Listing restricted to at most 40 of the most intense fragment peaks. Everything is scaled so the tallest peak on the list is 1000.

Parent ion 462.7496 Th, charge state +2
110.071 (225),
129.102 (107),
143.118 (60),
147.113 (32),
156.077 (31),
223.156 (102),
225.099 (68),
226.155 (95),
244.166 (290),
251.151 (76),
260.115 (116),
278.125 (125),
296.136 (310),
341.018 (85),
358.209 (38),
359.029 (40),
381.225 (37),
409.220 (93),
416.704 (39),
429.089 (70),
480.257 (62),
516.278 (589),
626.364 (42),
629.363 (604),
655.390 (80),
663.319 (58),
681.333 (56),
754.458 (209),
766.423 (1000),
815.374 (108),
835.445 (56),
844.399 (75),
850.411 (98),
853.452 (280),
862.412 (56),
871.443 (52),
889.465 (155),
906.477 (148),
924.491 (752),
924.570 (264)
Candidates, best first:
- ASHIASNPK (99%)
Error: +2.3 ppm
Marked peaks:
766.423	y_7
924.491	precursor
629.363	y_6
516.278	y_5
296.136	b_3
244.166	y_2
853.452	y_8
110.071	immonium H
278.125	b_3-H2O
129.102	y_1-H2O
223.156	HI-CO internal
226.155	y_2-H2O
409.220	b_4
251.151	HI internal
225.099	SH internal
480.257	b_5
663.319	b_7-H2O
835.445	y_8-H2O
681.333	b_7
358.209	y_3
381.225	a_4
147.113	y_1

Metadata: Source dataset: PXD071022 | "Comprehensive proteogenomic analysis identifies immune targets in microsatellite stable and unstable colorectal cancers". Biological source: Homo sapiens. Conditions of this sample: material: primary tumor tissue (colon); clinical group: colorectal adenocarcinoma; extract: HLA class I peptides (W6/32 immunoprecipitation). The experiment did not involve protease digestion of the sample. The peptides were measured on Orbitrap Ascend.